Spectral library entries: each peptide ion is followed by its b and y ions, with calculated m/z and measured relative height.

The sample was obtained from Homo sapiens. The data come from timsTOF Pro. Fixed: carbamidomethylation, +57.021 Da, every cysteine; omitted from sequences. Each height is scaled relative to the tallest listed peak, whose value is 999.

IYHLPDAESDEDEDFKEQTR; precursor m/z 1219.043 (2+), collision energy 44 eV
414.214 999 b3+
527.298 500 b4+
739.377 375 b6+
808.431 749 y6+
939.457 910 b8+
1052.501 642 y8+
1270.559 392 b11+

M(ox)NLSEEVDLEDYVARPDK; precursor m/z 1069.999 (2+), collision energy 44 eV
262.086 122 b2+
359.193 855 y3+
375.170 400 b3+
462.202 799 b4+
515.294 522 y4+
586.331 810 y5+
591.244 233 b5+
685.399 577 y6+
720.287 344 b6+
819.355 111 b7+
848.462 921 y7+
934.382 677 b8+
963.489 300 y8+
1047.466 999 b9+
1092.532 500 y9+
1205.616 122 y10+
1320.643 233 y11+
1419.711 111 y12+

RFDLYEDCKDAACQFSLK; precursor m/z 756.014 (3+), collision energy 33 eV
347.229 865 y3+
419.204 639 b3+
494.297 463 y4+
532.288 711 b4+
584.295 937 y10++
622.356 803 y5+
664.310 783 y11++
671.790 937 b10++
695.351 721 b5+
707.309 566 b11++
742.827 865 b12++
782.387 999 y6+
786.345 124 y13++
822.843 227 b13++
824.394 793 b6+
853.424 206 y7+
924.419 608 y15++
924.461 741 y8+
939.421 546 b7+
1039.488 618 y9+
1099.451 206 b8+
1167.583 433 y10+
1227.546 340 b9+

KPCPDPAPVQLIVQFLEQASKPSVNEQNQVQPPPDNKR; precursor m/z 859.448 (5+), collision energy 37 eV
348.163 490 b6++
383.681 440 b7++
412.225 375 y7++
417.257 340 y3+
432.208 455 b8++
476.254 360 y8++
481.742 275 b9++
483.238 140 b4+
545.771 615 b10++
598.265 999 b5+
602.313 549 b11++
629.337 500 y5+
646.839 245 y11++
658.855 599 b12++
695.318 205 b6+
708.389 285 b13++
710.868 235 y12++
726.389 280 y6+
766.355 539 b7+
772.419 190 b14++
823.442 615 y7+
832.411 425 y14++
863.408 160 b8+
951.501 485 y8+
962.476 519 b9+
973.988 280 y17++
1050.569 120 y9+
1066.564 240 b19++
1081.551 390 y19++
1090.535 185 b10+
1178.628 230 y10+
1203.619 150 b11+
1245.620 140 y22++
1375.696 50 y24++
1545.802 210 y27++

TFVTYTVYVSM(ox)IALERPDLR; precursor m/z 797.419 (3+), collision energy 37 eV
288.203 796 y2+
348.192 863 b3+
449.239 863 b4+
612.303 779 b5+
656.384 796 y5+
658.853 796 y11++
708.387 931 y12++
789.919 914 y13++
812.419 339 b7+
839.453 660 y14++
889.977 999 y15++
971.509 796 y16++
1022.033 847 y17++
1071.567 356 y18++

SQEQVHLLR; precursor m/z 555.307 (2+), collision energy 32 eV
288.203 691 y2+
345.140 358 b3+
401.287 925 y3+
473.199 765 b4+
538.346 974 y4+
637.414 679 y5+
709.326 333 b6+
765.473 432 y6+
894.516 999 y7+

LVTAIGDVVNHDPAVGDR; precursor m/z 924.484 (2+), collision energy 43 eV
314.207 405 b3+
347.167 353 y3+
385.245 370 b4+
446.236 447 y4+
498.329 588 b5+
517.273 294 y5+
555.350 229 b6+
614.326 999 y6+
670.377 341 b7+
729.353 341 y7+
769.445 129 b8+
866.411 294 y8+
868.514 294 b9+
980.454 259 y9+
982.557 176 b10+
1079.523 118 y10+
1119.616 276 b11+
1178.591 359 y11+
1234.643 388 b12+
1293.618 270 y12+
1350.640 347 y13+
1463.724 153 y14+
1635.808 147 y16+

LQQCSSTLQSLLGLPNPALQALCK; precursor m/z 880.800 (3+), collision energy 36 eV
370.208 569 b3+
491.265 638 y4+
556.300 999 y10++
612.842 819 y11++
617.271 833 b5+
619.323 902 y5+
697.895 638 y13++
732.407 611 y6+
805.351 625 b7+
900.497 180 y8+
1046.494 278 b9+
1111.593 541 y10+
1136.095 902 y21++
1224.677 444 y11+
1246.610 319 b11+
1281.698 319 y12+
1416.715 319 b13+

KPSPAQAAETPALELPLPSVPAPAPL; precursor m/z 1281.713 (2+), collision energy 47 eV
229.155 562 y2+
397.245 655 y4+
565.334 999 y6+
664.403 621 y7+
680.373 520 b7+
751.410 336 b8+
848.488 386 y9+
1058.625 201 y11+
1149.590 84 b12+
1262.674 101 b13+
1391.717 84 b14+
1504.801 185 b15+

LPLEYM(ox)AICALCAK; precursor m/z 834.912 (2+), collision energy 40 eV
211.144 428 b2+
218.150 48 y2+
324.228 445 b3+
378.181 298 y3+
453.271 999 b4+
491.265 350 y4+
562.302 134 y5+
616.334 199 b5+
722.332 571 y6+
763.370 303 b6+
834.407 506 b7+
835.416 770 y7+
906.454 285 y8+
947.491 471 b8+
1053.489 251 y9+
1107.521 91 b9+
1178.558 48 b10+
1216.552 225 y10+
1291.642 43 b11+
1345.595 112 y11+
1458.679 91 y12+

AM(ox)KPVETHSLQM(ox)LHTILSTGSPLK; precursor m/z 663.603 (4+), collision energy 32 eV
347.175 232 b3+
357.250 999 y3+
444.282 295 y4+
499.242 446 b9++
577.332 295 y11++
602.351 452 y6+
672.339 396 b6+
689.383 484 y7+
693.331 402 b12++
749.873 189 b13++
771.421 289 y14++
773.386 157 b7+
802.467 509 y8+
827.963 377 y15++
871.479 572 y16++
915.551 189 y9+
925.469 521 b16++
940.009 484 y17++
1016.599 270 y10+
1055.054 415 y19++
1104.561 358 b20++
1153.658 63 y11+

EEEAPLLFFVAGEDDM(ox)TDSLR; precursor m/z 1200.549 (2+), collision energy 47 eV
556.225 724 b5+
591.310 949 y5+
669.309 999 b6+
782.393 587 b7+
929.461 649 b8+
968.399 824 y8+
1076.530 150 b9+
1154.463 674 y10+
1175.598 861 b10+
1225.500 262 y11+
1324.568 300 y12+